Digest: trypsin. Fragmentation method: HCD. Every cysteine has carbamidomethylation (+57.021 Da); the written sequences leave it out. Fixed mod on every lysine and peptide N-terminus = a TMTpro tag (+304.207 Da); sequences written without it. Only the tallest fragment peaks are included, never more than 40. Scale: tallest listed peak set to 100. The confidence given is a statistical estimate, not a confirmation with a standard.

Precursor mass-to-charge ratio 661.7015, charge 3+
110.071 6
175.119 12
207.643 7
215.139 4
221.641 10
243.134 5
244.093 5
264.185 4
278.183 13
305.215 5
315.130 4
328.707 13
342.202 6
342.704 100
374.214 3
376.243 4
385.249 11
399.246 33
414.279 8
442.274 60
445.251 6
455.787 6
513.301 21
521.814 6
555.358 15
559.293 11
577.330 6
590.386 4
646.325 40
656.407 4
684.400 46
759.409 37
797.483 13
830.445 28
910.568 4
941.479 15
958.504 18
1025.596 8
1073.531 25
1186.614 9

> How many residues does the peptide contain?
Residue count: 15.

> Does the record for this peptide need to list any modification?
No reportable modification.

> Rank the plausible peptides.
{"HIEILDQALSNAQAR": "99%"}

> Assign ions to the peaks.
110.071 -> imm(H), 175.119 -> y1, 215.139 -> internal IE-CO, 221.641 -> b1²⁺, 243.134 -> internal IE, 244.093 -> internal DQ, 278.183 -> b2²⁺, 305.215 -> whole tag, 315.130 -> internal DQA, 342.202 -> internal ILD, 342.704 -> b3²⁺, 374.214 -> y3, 399.246 -> b4²⁺, 414.279 -> a1, 442.274 -> b1, 445.251 -> y4, 455.787 -> b5²⁺, 513.301 -> b6²⁺, 555.358 -> b2, 559.293 -> y5, 577.330 -> b7²⁺, 646.325 -> y6, 656.407 -> a3, 684.400 -> b3, 759.409 -> y7, 797.483 -> b4, 830.445 -> y8, 910.568 -> b5, 941.479 -> y9-NH3, 958.504 -> y9, 1025.596 -> b6, 1073.531 -> y10, 1186.614 -> y11

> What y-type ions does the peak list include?
y1, y3, y4, y5, y6, y7, y8, y9, y10 and y11.